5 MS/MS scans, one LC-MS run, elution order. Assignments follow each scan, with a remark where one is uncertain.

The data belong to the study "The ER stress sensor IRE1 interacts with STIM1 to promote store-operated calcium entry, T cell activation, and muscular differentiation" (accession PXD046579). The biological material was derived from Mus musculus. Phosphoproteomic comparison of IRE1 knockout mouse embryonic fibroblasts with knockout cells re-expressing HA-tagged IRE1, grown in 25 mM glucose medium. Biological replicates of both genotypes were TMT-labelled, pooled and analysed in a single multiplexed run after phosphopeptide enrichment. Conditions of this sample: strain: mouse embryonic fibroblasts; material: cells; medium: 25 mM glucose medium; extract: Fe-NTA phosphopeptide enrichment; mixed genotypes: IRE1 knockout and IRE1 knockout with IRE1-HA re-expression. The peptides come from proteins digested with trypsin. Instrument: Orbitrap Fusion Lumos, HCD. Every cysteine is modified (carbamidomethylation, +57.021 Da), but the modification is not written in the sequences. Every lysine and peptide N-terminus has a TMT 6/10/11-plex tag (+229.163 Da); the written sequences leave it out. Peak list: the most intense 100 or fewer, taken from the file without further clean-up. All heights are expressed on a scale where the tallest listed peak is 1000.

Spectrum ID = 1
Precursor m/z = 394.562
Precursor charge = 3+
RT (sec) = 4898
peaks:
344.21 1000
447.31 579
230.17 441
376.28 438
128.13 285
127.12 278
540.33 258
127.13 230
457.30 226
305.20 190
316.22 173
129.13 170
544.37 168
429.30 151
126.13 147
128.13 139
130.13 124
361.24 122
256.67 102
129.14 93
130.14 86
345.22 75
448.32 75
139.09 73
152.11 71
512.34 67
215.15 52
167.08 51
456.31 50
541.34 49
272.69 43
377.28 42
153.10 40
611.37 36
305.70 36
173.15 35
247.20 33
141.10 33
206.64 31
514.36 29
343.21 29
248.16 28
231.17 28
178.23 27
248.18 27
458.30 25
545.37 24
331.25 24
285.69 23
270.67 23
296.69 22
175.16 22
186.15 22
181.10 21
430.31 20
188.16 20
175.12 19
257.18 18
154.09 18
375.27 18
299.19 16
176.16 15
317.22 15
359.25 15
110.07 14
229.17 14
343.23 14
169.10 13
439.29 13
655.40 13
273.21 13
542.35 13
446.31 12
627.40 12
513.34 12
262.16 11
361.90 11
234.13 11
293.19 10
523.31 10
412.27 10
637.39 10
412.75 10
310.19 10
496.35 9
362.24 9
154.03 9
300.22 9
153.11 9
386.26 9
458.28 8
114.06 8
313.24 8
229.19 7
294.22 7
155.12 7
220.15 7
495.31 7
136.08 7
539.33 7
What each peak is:
126.13,reporter ion
127.12,reporter ion
127.13,reporter ion
128.13,reporter ion
128.13,reporter ion
129.13,reporter ion
129.14,reporter ion
130.13,reporter ion
130.14,reporter ion
230.17,whole tag
231.17,whole tag iso1
272.69,y3++
273.21,a1
359.25,y1-NH3
361.90,p-H3PO4+++
376.28,y1
377.28,y1 iso1
429.30,a3
430.31,a3 iso1
439.29,b3-H2O
457.30,b3
458.30,b3 iso1
540.33,b4-H3PO4
541.34,b4-H3PO4 iso1
544.37,y3
545.37,y3 iso1
611.37,b5-H3PO4
627.40,y4-H3PO4
Peptide call: AGVT[+79.9663]APK
Confidence: 0.80
Also possible: AGVT[+79.9663]PAK, probability 0.15
Two adjacent residues could be the other way round.

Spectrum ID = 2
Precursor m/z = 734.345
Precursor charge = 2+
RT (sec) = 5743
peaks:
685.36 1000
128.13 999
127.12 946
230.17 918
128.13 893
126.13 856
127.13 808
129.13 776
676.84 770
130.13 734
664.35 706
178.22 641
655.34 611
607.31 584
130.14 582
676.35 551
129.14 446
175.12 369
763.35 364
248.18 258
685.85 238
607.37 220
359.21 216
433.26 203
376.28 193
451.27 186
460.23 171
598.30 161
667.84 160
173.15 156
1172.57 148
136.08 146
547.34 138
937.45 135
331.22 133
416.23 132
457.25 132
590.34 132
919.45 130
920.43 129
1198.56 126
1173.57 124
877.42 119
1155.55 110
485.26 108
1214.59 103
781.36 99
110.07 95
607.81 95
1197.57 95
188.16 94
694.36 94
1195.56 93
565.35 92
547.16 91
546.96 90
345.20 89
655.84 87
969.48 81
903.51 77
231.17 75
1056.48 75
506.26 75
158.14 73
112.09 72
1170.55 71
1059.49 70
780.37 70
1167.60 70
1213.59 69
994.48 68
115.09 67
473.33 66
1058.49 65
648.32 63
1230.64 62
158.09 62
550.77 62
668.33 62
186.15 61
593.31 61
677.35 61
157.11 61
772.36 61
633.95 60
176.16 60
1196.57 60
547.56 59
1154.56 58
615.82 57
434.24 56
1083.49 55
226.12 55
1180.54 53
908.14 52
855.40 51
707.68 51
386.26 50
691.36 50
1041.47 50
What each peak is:
112.09,R-NH3 immonium
126.13,reporter ion
127.12,reporter ion
127.13,reporter ion
128.13,reporter ion
128.13,reporter ion
129.13,reporter ion
129.14,reporter ion
130.13,reporter ion
130.14,reporter ion
136.08,Y immonium
157.11,y1-H2O
158.09,y1-NH3
175.12,y1
230.17,whole tag
231.17,whole tag iso1
331.22,a1
359.21,b1
416.23,b2
434.24,y3-NH3
451.27,y3
460.23,b6-H3PO4++
485.26,b3-H3PO4
506.26,y8-H3PO4++
590.34,y4-NH3
598.30,b8-H3PO4++
607.37,y4
648.32,b4-H3PO4
685.36,p-H3PO4++
685.85,p-H3PO4++ iso1
763.35,b5-H3PO4
919.45,b6-H3PO4
Peptide call: EGS[+79.9663]YDRYLR
Confidence: 0.99
PTMs: phosphorylation on S3 | Molecular formula: C58[13C]4H96N16[15N]O22P | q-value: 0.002

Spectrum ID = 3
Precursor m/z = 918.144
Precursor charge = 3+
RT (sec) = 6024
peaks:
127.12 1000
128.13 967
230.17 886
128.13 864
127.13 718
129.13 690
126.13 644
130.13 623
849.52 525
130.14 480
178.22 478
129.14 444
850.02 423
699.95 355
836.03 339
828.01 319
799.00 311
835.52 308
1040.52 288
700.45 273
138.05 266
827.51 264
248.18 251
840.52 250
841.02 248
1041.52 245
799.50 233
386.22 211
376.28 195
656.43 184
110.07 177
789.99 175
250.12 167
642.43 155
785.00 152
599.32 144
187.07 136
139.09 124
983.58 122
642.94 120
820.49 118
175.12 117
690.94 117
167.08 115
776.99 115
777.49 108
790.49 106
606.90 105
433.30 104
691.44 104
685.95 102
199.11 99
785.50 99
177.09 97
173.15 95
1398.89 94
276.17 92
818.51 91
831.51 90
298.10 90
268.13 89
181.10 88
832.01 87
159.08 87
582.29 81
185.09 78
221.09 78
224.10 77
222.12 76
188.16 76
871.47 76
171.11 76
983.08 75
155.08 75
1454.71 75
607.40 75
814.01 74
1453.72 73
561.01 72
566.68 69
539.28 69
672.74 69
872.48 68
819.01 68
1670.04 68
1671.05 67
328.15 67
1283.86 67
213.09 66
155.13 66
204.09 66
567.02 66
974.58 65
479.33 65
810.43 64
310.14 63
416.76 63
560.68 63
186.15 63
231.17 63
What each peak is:
126.13,reporter ion
127.12,reporter ion
127.13,reporter ion
128.13,reporter ion
128.13,reporter ion
129.13,reporter ion
129.14,reporter ion
130.13,reporter ion
130.14,reporter ion
159.08,y2-H2O
177.09,y2
230.17,whole tag
231.17,whole tag iso1
310.14,internal PTE-H2O
328.15,internal PTE
479.33,b4++
539.28,internal PASVSP
606.90,b7++
607.40,b7++ iso1
656.43,b8++
690.94,b9-H2O++
691.44,b9-H2O++ iso1
699.95,b9++
700.45,b9++ iso1
789.99,b11-H2O++
790.49,b11-H2O++ iso1
799.00,b11++
799.50,b11++ iso1
840.52,b12-H2O++
841.02,b12-H2O++ iso1
849.52,b12++
850.02,b12++ iso1
983.08,b15-H3PO4++
983.58,b15-H3PO4++ iso1
1398.89,b9
Peptide call: ITRKPASVSPTTPTS[+79.9663]PTEGEAS
Confidence: 0.55
Also possible: ITRKPASVSPTT[+79.9663]PTSPTEGEAS, probability 0.15; ITRKPASVSPTTPT[+79.9663]SPTEGEAS, probability 0.10; ITRKPASVSPT[+79.9663]TPTSPTEGEAS, probability 0.05
Too few site-determining ions to place the modification firmly.

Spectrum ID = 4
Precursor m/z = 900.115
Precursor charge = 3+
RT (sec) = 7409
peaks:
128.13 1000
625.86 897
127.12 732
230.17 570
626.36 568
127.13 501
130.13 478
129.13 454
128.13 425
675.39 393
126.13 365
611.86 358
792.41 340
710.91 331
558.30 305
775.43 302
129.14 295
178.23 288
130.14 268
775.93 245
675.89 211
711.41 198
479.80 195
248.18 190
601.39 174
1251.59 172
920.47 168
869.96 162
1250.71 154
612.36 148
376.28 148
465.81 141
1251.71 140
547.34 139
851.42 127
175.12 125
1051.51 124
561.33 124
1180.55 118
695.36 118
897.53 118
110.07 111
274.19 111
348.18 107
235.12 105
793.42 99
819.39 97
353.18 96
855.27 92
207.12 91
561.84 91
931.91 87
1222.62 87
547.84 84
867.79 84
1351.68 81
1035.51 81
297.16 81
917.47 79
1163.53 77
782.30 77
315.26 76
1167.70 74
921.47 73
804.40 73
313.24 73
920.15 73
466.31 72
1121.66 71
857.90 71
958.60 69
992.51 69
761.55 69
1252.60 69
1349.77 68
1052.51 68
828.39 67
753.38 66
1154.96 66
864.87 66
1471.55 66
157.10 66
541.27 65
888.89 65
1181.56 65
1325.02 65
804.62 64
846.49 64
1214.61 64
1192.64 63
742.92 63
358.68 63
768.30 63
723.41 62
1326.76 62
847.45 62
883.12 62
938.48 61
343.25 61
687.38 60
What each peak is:
110.07,H immonium
126.13,reporter ion
127.12,reporter ion
127.13,reporter ion
128.13,reporter ion
128.13,reporter ion
129.13,reporter ion
129.14,reporter ion
130.13,reporter ion
130.14,reporter ion
175.12,y1
207.12,internal PH-CO
230.17,whole tag
235.12,internal PH
274.19,y2
315.26,a1
343.25,b1
348.18,y7-H3PO4++
479.80,b4++
558.30,y6-H3PO4
561.33,b5++
561.84,b5++ iso1
625.86,b6++
626.36,b6++ iso1
675.39,b7++
675.89,b7++ iso1
695.36,y7-H3PO4
710.91,b8++
711.41,b8++ iso1
775.43,b9++
775.93,b9++ iso1
792.41,y8-H3PO4
793.42,y8-H3PO4 iso1
920.47,y10-H3PO4
921.47,y10-H3PO4 iso1
958.60,b4
1051.51,y11-H3PO4
1121.66,b5
1180.55,y12-H3PO4
1181.56,y12-H3PO4 iso1
1250.71,b6
1251.59,y13-H3PO4
1251.71,b6 iso1
1252.60,y13-H3PO4 iso1
1349.77,b7
Peptide call: IKEEYEVAEMGAPHGSAS[+79.9663]VR
Confidence: 0.55
Also possible: IKEEYEVAEMGAPHGS[+79.9663]ASVR, probability 0.45
Too few site-determining ions to place the modification firmly.

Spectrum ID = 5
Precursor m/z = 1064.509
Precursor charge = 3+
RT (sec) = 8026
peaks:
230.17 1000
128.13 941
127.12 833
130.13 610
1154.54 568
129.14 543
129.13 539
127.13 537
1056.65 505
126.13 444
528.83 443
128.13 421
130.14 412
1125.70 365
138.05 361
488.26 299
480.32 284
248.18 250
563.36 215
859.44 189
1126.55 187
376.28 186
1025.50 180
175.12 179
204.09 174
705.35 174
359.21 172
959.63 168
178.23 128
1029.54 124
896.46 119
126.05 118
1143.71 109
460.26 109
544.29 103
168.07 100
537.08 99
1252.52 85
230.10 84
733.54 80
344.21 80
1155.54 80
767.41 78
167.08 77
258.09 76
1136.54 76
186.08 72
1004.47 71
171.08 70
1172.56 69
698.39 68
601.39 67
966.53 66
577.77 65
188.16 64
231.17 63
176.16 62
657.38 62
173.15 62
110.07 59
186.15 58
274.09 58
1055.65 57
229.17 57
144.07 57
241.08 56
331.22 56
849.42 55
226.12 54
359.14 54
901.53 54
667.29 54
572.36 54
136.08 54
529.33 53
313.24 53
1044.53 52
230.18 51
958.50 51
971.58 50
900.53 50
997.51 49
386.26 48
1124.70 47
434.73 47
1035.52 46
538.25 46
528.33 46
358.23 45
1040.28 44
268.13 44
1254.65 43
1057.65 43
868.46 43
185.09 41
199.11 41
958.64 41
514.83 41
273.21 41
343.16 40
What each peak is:
126.13,reporter ion
127.12,reporter ion
127.13,reporter ion
128.13,reporter ion
128.13,reporter ion
129.13,reporter ion
129.14,reporter ion
130.13,reporter ion
130.14,reporter ion
230.17,whole tag
231.17,whole tag iso1
331.22,a1
359.14,internal PCT
359.21,b1
376.28,y1
460.26,a2
480.32,y4++
488.26,b2
514.83,y5-H3PO4++
563.36,y6-H3PO4++
698.39,b4
733.54,y2
767.41,b5-H3PO4
896.46,b6-H3PO4
959.63,y4
1025.50,b7-H3PO4
1125.70,y6-H3PO4
1154.54,b8-H3PO4
1155.54,b8-H3PO4 iso1
1252.52,b8
Peptide call: EEPLS[+79.9663]EEEPCTSTAVPS[+79.9663]PEKK
Confidence: 0.90
PTMs: phosphorylation on S5 and phosphorylation on S17 | Molecular formula: C122[13C]12H220N27[15N]3O52P2S